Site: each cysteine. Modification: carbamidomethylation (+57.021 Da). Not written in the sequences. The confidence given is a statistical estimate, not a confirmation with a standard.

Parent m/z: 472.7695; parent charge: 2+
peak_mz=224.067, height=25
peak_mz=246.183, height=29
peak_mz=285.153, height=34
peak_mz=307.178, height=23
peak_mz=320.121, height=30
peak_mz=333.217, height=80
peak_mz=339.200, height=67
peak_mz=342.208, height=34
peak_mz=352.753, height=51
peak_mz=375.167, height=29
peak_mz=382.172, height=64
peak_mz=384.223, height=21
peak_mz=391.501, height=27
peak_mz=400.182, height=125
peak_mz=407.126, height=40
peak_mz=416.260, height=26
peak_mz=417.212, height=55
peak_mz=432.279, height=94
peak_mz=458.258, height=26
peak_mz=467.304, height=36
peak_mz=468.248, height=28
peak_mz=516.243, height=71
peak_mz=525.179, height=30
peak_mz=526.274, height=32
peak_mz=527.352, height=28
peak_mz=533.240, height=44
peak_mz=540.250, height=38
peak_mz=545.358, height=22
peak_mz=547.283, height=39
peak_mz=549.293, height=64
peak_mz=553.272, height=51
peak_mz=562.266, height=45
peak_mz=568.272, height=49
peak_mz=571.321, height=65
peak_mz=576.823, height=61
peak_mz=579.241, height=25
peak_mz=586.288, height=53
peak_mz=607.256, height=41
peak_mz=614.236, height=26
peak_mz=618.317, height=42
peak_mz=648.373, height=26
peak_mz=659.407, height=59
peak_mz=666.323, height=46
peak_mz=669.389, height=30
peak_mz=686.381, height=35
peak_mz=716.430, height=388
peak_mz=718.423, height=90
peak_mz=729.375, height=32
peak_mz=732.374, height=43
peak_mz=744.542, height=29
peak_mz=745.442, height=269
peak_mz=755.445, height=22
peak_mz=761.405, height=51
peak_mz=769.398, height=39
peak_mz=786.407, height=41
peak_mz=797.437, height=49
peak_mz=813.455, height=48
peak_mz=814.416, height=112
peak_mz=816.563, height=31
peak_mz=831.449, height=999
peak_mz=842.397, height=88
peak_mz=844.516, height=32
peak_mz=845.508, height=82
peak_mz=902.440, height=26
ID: LDGNLVSVK, probability 99%
Modified residues: none
Chemical formula: C41H73N11O14
Theoretical neutral mass: 943.5338 Da
Precursor mass error: -9.9 ppm
Cleavages seen: 7 of 8
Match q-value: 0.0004
Order not fixed by the main ion series: V8-K9
Annotation: 246.183: y2 | 285.153: GNL internal | 333.217: y3 | 382.172: b4-H2O | 384.223: GNLV internal | 400.182: b4 | 432.279: y4 | 527.352: y5-H2O | 545.358: y5 | 659.407: y6 | 716.430: y7 | 813.455: y8-H2O | 814.416: y8-NH3 | 831.449: y8

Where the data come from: Digested with trypsin. Which instrument? timsTOF Pro.